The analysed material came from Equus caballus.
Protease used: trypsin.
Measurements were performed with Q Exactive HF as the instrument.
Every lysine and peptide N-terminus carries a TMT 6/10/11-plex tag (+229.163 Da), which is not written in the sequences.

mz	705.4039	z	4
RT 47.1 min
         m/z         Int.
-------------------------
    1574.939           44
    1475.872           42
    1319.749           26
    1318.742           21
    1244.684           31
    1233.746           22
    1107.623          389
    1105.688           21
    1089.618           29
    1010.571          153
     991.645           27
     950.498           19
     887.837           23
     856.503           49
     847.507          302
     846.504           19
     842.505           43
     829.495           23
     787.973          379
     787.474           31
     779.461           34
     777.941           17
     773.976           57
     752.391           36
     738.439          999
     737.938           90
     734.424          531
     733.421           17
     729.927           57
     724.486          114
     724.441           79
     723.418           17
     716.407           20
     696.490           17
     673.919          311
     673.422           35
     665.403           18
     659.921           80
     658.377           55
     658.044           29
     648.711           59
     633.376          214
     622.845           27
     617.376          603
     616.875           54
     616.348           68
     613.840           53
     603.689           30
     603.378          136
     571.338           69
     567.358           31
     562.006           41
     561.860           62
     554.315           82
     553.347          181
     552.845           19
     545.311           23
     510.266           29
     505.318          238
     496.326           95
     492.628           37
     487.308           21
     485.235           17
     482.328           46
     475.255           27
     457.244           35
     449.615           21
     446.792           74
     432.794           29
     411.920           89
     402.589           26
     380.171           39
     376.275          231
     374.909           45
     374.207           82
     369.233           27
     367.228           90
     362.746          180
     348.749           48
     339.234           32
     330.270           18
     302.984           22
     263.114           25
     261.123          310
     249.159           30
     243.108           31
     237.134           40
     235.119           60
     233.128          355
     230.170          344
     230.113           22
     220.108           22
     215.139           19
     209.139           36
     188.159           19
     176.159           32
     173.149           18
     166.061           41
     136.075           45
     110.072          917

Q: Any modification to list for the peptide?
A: No, there is none to report.

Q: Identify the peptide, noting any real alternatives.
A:
- HKPAVNQIEVHPYLTQEK (0.99)

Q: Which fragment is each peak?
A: b9^2 = 738.439, Imm-H = 110.072, b7^2 = 617.376, y4 = 734.424, y7 = 1107.623, b10^2 = 787.973, internal PY-CO = 233.128, intact tag = 230.170, b8^2 = 673.919, internal PY = 261.123, y5 = 847.507, y2 = 505.318, y1 = 376.275, y3 = 633.376, b6^2 = 553.347, b2^2 = 362.746, y6 = 1010.571, b2 = 724.486, b5^2 = 496.326, b1 = 367.228, b7^3 = 411.920, y7^2 = 554.315, internal PYL = 374.207, b4^2 = 446.792, b11^3 = 571.338, y3-NH3 = 616.348, internal HP = 235.119, b9-NH3^2 = 729.927, b13^3 M+1 = 658.377, y8-H2O^2 = 613.840, b11^2 = 856.503, Imm-Y = 136.075, b10 = 1574.939, b9 = 1475.872, internal VH = 237.134, b9^3 = 492.628, internal VH-CO = 209.139, b10-NH3^2 = 779.461, a1 = 339.234, internal NQ = 243.108, y8 = 1244.684, b12^3 = 603.689, internal PAVNQ = 510.266, b13^3 = 658.044, y7-H2O = 1089.618, y8^2 = 622.845, b5 = 991.645, internal PYLT = 475.255, b6^3 = 369.233, y7-H2O^2 = 545.311, y5-H2O = 829.495, internal TQ = 230.113, b7 = 1233.746, b8^3 = 449.615, y2-H2O = 487.308, b6 = 1105.688, y4-H2O = 716.407, internal LT = 215.139, b8-NH3^2 = 665.403, a2 = 696.490, internal NQIE = 485.235